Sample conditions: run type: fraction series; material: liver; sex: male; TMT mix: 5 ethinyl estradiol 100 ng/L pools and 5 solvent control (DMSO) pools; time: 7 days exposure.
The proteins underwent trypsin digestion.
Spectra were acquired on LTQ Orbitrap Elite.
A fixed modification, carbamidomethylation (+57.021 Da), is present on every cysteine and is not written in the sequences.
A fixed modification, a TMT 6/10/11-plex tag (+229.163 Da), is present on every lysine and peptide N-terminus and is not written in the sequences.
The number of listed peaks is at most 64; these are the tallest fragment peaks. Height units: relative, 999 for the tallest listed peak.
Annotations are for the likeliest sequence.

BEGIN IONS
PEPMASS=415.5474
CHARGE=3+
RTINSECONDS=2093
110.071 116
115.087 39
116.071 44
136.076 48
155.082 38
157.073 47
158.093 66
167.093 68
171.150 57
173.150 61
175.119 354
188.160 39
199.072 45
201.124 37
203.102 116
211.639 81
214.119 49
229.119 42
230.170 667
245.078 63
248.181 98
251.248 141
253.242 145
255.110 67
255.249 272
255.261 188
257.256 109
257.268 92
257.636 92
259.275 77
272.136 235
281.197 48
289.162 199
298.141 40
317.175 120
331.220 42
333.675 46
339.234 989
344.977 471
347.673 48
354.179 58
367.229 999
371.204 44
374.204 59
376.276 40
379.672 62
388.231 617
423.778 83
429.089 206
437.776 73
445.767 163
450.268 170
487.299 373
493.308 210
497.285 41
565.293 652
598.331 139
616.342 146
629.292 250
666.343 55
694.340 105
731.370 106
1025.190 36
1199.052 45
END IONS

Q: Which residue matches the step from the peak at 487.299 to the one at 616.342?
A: With a residue mass of 129.043, glutamate (E) matches the gap of 129.043.

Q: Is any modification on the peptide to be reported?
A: Yes, it bears oxidation on M2.

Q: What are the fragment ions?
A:
175.12	y1
289.16	y2
388.23	y3
487.30	y4
616.34	y5
731.37	y6
367.23	b1
257.64	b2²⁺
629.29	b3
379.67	b4²⁺
158.09	y1-NH3
272.14	y2-NH3
371.20	y3-NH3
598.33	y5-H2O
450.27	b2-CH4SO
565.29	b3-CH4SO
694.34	b4-CH4SO
339.23	a1
201.12	internal EV-CO
214.12	internal VN
229.12	internal EV
245.08	internal DE
110.07	immonium H
230.17	cleaved tag

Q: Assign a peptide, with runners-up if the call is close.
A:
* HM(ox)DEVVNR (confidence 0.99)

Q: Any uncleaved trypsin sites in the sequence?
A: Missed cleavages: none.